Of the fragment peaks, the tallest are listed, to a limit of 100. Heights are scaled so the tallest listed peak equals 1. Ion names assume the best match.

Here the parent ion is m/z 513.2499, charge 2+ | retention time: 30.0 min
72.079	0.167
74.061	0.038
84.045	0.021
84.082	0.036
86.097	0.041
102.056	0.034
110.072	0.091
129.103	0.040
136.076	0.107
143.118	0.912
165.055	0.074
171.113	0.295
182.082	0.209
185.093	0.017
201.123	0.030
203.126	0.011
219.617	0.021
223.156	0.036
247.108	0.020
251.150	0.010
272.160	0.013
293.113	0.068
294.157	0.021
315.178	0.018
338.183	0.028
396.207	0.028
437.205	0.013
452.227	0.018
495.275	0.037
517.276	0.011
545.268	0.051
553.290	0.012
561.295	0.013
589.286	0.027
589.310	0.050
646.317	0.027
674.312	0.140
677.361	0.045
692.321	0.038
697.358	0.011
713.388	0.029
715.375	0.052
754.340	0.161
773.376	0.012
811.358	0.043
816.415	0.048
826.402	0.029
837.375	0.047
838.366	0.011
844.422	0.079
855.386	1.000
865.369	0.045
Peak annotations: 74.061: T immonium, 84.045: E-H2O immonium, 102.056: E immonium, 136.076: Y immonium, 143.118: a2, 171.113: b2, 182.082: y1, 201.123: VT internal, 272.160: b3, 293.113: y2-H2O, 315.178: TGR internal, 697.358: b7-H2O, 715.375: b7, 754.340: y6, 826.402: b8-H2O, 837.375: y7-H2O, 838.366: y7-NH3, 844.422: b8, 855.386: y7
Rank 1: AVTGRTEEY 99%
Modifications: none | Elemental formula: C43H68N12O17 | Calculated monoisotopic mass: 1024.4825 Da | Error: +2.6 ppm | Intensity explained: 71% | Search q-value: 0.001 | Organism: Homo sapiens

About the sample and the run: Organism of origin: Homo sapiens. Undigested sample; no protease applied. Acquisition was done on orbitrap.